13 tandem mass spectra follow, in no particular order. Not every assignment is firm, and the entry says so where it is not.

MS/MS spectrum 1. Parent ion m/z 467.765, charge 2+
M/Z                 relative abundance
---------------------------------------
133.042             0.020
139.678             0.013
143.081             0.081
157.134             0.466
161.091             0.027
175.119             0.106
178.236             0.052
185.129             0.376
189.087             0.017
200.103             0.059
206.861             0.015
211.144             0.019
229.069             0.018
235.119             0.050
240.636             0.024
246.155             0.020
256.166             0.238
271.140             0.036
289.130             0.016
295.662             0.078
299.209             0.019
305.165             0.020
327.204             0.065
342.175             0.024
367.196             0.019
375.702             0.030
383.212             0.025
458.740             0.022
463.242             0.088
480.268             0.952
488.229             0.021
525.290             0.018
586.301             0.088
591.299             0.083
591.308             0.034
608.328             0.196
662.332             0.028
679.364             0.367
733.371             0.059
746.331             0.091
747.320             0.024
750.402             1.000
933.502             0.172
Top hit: ALAAQPHAR (99%)
Elemental formula: C40H67N15O11; Calculated mass: 933.5144 Da; Taxon: Trichoplusia ni
Annotated peaks: 175.12 is y1, 246.16 is y2, 383.21 is y3, 480.27 is y4, 240.64 is y4²⁺, 608.33 is y5, 679.36 is y6, 750.40 is y7, 375.70 is y7²⁺, 185.13 is b2, 256.17 is b3, 327.20 is b4, 463.24 is y4-NH3, 591.30 is y5-NH3, 662.33 is y6-NH3, 733.37 is y7-NH3, 367.20 is y7-NH3²⁺, 157.13 is a2, 299.21 is a4, 143.08 is internal AA, 200.10 is internal AQ, 235.12 is internal PH, 271.14 is internal AAQ

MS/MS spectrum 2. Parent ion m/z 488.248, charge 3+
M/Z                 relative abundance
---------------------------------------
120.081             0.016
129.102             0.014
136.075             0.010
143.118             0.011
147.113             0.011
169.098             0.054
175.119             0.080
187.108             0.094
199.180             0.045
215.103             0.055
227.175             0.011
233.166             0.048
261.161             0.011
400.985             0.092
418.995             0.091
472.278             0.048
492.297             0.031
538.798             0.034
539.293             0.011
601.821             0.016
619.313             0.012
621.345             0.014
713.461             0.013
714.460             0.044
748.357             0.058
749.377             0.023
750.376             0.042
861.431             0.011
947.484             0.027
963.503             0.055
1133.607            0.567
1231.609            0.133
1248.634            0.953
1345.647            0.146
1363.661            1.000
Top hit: VDN(+0.98)GLGREEFAVR (90%)
Elemental formula: C62H99N19O22; Calculated mass: 1461.7212 Da; Taxon: Trichoplusia ni
Annotated peaks: 175.12 is y1, 492.30 is y4, 750.38 is y6, 963.50 is y8, 538.80 is y9²⁺, 1133.61 is y10, 1248.63 is y11, 1363.66 is y12, 215.10 is b2, 1231.61 is y11-NH3, 1345.65 is y12-H2O, 187.11 is a2, 120.08 is imm F

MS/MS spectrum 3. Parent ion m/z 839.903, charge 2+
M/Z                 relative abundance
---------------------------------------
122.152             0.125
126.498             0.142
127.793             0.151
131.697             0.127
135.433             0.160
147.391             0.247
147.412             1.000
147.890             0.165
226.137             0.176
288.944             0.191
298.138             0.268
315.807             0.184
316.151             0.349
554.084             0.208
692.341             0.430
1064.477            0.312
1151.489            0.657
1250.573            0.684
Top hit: DSIIVSEGAN(+0.98)TMDIGR (90%)
Elemental formula: C68H115N19O28S; Calculated mass: 1677.7880 Da
Annotated peaks: 692.34 is y6, 1064.48 is y10, 1151.49 is y11, 1250.57 is y12, 316.15 is b3, 298.14 is b3-H2O

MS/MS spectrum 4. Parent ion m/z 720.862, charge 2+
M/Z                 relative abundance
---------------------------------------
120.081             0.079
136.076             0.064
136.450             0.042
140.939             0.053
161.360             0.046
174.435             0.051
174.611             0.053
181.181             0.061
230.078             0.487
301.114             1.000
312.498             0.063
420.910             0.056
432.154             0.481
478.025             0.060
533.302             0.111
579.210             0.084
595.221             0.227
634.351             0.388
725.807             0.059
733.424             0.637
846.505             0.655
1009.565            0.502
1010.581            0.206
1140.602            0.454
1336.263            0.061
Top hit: (+43.01)-DAAMYLVTSLASR (90%)
Elemental formula: C61H101N17O21S; Calculated mass: 1439.7079 Da
Annotated peaks: 533.30 is y5, 634.35 is y6, 733.42 is y7, 846.51 is y8, 1009.57 is y9, 1140.60 is y10, 230.08 is b2, 301.11 is b3, 432.15 is b4, 595.22 is b5, 136.08 is imm Y

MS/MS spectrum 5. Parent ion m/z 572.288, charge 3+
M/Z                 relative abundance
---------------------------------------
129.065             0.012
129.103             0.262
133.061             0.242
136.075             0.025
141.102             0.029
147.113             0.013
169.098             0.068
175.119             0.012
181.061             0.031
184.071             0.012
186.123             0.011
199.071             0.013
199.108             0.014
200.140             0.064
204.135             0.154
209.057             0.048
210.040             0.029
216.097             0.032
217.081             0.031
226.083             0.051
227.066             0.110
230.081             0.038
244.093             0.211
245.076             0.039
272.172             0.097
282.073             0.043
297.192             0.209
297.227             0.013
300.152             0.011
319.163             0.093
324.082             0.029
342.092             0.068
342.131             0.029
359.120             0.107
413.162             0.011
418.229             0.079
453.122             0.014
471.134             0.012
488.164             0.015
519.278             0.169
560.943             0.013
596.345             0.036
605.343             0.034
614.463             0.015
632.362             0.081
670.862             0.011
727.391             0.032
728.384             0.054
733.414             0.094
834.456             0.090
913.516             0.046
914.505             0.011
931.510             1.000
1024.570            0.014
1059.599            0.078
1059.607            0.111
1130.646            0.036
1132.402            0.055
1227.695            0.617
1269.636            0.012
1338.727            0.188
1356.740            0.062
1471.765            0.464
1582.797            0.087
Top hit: DQDEPAKPTTLTVN(+0.98)GK (99%)
Elemental formula: C72H119N19O29; Calculated mass: 1713.8421 Da; Taxon: Trichoplusia ni
Annotated peaks: 147.11 is y1, 204.14 is y2, 319.16 is y3, 418.23 is y4, 519.28 is y5, 632.36 is y6, 733.41 is y7, 834.46 is y8, 931.51 is y9, 1059.61 is y10, 1130.65 is y11, 1227.70 is y12, 1356.74 is y13, 1471.77 is y14, 244.09 is b2, 359.12 is b3, 488.16 is b4, 129.10 is y1-H2O, 186.12 is y2-H2O, 605.34 is y12-H2O²⁺, 1338.73 is y13-H2O, 1582.80 is y15-NH3, 226.08 is b2-H2O, 227.07 is b2-NH3, 342.09 is b3-NH3, 471.13 is b4-NH3, 216.10 is a2, 141.10 is internal PA-CO, 169.10 is internal PA, 199.11 is internal PT, 200.14 is internal AK, 217.08 is internal DE-CO, 245.08 is internal DE, 297.19 is internal PAK, 342.13 is internal DEP, 596.35 is internal PAKPTT

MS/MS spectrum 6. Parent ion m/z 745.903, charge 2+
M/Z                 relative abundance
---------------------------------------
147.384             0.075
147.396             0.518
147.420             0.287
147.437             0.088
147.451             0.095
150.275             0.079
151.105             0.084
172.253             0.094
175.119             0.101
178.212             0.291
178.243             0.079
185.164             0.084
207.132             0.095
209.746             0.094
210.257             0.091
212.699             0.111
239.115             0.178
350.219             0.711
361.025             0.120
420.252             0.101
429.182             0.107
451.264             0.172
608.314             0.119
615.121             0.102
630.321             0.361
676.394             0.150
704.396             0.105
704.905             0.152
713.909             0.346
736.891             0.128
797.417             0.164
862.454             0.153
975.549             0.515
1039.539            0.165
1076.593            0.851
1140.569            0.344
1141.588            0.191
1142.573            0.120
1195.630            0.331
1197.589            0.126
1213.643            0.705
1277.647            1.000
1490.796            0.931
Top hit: LVHTLEGHAM(+15.99)PIR via the M+1 peak (75%); or anything else (25%)
Annotated peaks: 175.12 is y1, 797.42 is y7, 1039.54 is y9, 1140.57 is y10, 1277.65 is y11, 350.22 is b3, 451.26 is b4, 862.45 is y8-CH4SO, 1213.64 is y11-CH4SO, 630.32 is y11-H2O²⁺, 185.16 is a2, 736.89 is p-NH3²⁺

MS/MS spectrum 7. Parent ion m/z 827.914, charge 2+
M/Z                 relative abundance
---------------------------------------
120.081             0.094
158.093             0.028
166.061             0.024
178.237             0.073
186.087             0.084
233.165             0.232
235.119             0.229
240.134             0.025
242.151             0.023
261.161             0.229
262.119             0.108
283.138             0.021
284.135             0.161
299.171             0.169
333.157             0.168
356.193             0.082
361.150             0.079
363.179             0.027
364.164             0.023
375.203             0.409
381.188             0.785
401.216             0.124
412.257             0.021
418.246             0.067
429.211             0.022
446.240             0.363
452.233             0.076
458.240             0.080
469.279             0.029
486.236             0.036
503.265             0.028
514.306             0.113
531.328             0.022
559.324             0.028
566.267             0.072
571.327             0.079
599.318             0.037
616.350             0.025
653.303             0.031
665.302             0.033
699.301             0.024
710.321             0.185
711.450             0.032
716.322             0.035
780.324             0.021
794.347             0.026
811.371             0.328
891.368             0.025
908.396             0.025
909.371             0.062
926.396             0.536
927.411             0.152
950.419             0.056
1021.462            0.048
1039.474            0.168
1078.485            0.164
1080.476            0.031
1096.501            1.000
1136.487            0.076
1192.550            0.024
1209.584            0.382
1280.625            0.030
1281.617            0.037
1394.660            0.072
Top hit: LFNALGIN(+0.98)TGSNAPHQ (99%)
Elemental formula: C72H111N21O24; Calculated mass: 1653.8111 Da; Taxon: Trichoplusia ni
Annotated peaks: 284.14 is y2, 381.19 is y3, 566.27 is y5, 653.30 is y6, 710.32 is y7, 811.37 is y8, 926.40 is y9, 1039.47 is y10, 1096.50 is y11, 1209.58 is y12, 1280.63 is y13, 1394.66 is y14, 261.16 is b2, 375.20 is b3, 446.24 is b4, 559.32 is b5, 616.35 is b6, 363.18 is y3-H2O, 364.16 is y3-NH3, 794.35 is y8-NH3, 908.40 is y9-H2O, 909.37 is y9-NH3, 1021.46 is y10-H2O, 1078.49 is y11-H2O, 1192.55 is y12-NH3, 429.21 is b4-NH3, 599.32 is b6-NH3, 233.17 is a2, 418.25 is a4, 531.33 is a5, 158.09 is internal NA-CO, 186.09 is internal NA, 235.12 is internal PH, 242.15 is internal ALG, 262.12 is internal FN, 283.14 is internal NAP, 299.17 is internal NAL, 333.16 is internal FNA, 356.19 is internal NALG, 120.08 is imm F

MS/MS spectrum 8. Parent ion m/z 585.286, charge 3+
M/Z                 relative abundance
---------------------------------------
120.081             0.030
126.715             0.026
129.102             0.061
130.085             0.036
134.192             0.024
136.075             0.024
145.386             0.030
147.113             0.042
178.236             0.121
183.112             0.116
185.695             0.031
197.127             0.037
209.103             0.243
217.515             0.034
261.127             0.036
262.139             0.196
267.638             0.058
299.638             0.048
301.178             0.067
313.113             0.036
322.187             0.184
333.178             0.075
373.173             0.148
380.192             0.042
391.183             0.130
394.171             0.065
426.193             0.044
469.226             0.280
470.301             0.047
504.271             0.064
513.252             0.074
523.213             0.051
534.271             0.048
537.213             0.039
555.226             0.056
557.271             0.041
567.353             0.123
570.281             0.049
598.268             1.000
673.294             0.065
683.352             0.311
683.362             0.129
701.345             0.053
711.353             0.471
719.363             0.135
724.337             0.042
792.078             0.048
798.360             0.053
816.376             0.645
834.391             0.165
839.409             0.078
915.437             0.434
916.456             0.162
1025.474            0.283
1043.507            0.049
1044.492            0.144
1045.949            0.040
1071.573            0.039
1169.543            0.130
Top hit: AHIM(+15.99)EIQVN(-17.03)GGTIEDK (75%); or anything else (25%)
Annotated peaks: 147.11 is y1, 262.14 is y2, 391.18 is y3, 504.27 is y4, 719.36 is y7, 816.38 is y8, 915.44 is y9, 1043.51 is y10, 209.10 is b2, 322.19 is b3, 469.23 is b4, 598.27 is b5, 299.64 is b5²⁺, 711.35 is b6, 839.41 is b7, 129.10 is y1-H2O, 130.09 is y1-NH3, 373.17 is y3-H2O, 701.35 is y7-H2O, 798.36 is y8-H2O, 513.25 is y10-H2O²⁺, 570.28 is y11-NH3²⁺, 534.27 is b5-CH4SO, 683.35 is a6, 261.13 is internal IM(+15.99), 313.11 is internal N(-17.03)GGT

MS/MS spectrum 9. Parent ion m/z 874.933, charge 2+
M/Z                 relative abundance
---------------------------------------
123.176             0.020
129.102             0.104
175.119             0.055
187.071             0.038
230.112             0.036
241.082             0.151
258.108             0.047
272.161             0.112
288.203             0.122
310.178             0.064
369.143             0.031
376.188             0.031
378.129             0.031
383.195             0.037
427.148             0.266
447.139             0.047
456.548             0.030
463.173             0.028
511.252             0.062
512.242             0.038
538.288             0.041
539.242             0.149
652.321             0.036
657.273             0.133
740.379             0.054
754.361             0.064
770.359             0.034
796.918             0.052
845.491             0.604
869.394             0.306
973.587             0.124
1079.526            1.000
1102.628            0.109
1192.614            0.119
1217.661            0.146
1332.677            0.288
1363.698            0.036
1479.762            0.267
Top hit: QEEGLLPLN(+0.98)TDDIYK (99%)
Elemental formula: C77H121N17O29; Calculated mass: 1747.8516 Da; Taxon: Trichoplusia ni
Annotated peaks: 310.18 is y2, 538.29 is y4, 754.36 is y6, 869.39 is y7, 1079.53 is y9, 1192.61 is y10, 258.11 is b2, 129.10 is y1-H2O, 241.08 is b2-NH3, 369.14 is b3-H2O, 427.15 is b4-NH3, 539.24 is b5-H2O, 230.11 is a2, 187.07 is internal EG, 447.14 is internal N(+0.98)TDD, 657.27 is internal PLN(+0.98)TDD

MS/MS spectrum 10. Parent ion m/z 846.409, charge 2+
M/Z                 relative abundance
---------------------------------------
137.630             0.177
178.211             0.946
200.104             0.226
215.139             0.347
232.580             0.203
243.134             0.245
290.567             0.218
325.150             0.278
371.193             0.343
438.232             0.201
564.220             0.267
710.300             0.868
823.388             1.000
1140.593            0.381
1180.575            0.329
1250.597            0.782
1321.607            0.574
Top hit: IEQAANEIIEW(+31.99)ESK (35%); or anything else (65%)
Annotated peaks: 710.30 is y5, 823.39 is y6, 1250.60 is y10, 1321.61 is y11, 243.13 is b2, 371.19 is b3, 564.22 is y4-NH3, 215.14 is a2, 200.10 is internal QA

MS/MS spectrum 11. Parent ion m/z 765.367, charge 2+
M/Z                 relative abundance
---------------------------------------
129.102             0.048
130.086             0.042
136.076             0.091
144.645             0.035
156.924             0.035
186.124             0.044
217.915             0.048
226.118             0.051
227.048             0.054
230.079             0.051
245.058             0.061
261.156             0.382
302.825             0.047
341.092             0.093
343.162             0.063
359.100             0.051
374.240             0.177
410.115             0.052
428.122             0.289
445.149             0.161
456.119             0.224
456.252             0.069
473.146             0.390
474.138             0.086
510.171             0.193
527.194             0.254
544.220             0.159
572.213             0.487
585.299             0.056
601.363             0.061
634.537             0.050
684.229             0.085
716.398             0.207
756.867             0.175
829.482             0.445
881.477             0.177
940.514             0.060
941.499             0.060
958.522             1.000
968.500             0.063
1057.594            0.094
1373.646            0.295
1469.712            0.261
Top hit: C(+39.99)TNNVEIDNLLNK (75%); or anything else (25%)
Annotated peaks: 261.16 is y2, 374.24 is y3, 601.36 is y5, 716.40 is y6, 829.48 is y7, 958.52 is y8, 1057.59 is y9, 245.06 is b2, 359.10 is b3, 473.15 is b4, 572.21 is b5, 129.10 is y1-H2O, 130.09 is y1-NH3, 940.51 is y8-H2O, 941.50 is y8-NH3, 227.05 is b2-H2O, 341.09 is b3-H2O, 456.12 is b4-NH3, 684.23 is b6-NH3, 445.15 is a4, 544.22 is a5, 756.87 is p-NH3²⁺, 230.08 is internal DN, 343.16 is internal NVE

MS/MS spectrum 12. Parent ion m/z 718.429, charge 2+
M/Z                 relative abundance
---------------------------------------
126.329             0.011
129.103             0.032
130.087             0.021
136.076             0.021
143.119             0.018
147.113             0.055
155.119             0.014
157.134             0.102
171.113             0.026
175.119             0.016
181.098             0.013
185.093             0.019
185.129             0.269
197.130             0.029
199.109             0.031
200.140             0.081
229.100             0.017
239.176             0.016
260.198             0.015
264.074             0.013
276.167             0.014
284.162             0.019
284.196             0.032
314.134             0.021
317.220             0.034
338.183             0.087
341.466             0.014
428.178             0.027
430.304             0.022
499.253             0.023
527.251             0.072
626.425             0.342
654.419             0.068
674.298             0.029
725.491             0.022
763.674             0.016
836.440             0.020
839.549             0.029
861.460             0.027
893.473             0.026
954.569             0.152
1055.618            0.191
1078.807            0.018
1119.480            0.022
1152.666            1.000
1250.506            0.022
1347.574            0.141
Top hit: ALVPTN(+0.98)NVPVLGIK (80%); or ALVPTNN(+0.98)VPVLGIK (20%)
Positional isomers that this scan does not fully resolve.
Taxon: Trichoplusia ni
Annotated peaks for the leading candidate: 147.11 is y1, 260.20 is y2, 317.22 is y3, 430.30 is y4, 626.43 is y6, 725.49 is y7, 954.57 is y9, 1055.62 is y10, 1152.67 is y11, 185.13 is b2, 284.20 is b3, 129.10 is y1-H2O, 130.09 is y1-NH3, 157.13 is a2, 143.12 is internal LG-CO, 171.11 is internal LG, 181.10 is internal PT-H2O, 197.13 is internal VP, 199.11 is internal PT, 314.13 is internal PTN(+0.98), 428.18 is internal PTN(+0.98)N, 527.25 is internal PTN(+0.98)NV

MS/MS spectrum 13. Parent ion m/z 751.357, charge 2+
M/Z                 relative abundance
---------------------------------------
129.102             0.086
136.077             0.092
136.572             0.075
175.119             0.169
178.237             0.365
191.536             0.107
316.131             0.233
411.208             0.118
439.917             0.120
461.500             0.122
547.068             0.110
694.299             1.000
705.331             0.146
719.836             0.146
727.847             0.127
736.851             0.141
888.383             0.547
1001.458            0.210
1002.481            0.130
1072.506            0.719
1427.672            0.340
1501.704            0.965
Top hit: EWIALGHPFC(+57.02)DR via the M+1 peak (99%)
Elemental formula: C68H97N19O18S; Calculated mass: 1499.6980 Da
Annotated peaks: 175.12 is y1, 694.30 is y5, 888.38 is y7, 1001.46 is y8, 1072.51 is y9, 316.13 is b2, 411.21 is b3-H2O

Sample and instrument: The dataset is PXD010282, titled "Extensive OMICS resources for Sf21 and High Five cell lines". The study's record names Spodoptera frugiperda and Trichoplusia ni. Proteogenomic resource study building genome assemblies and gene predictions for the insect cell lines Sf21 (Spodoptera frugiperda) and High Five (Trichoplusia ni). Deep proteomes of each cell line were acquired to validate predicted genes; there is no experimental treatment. Protease for the digest: trypsin. Multiply charged fragments may be listed at their singly charged m/z, since the data were charge-deconvoluted.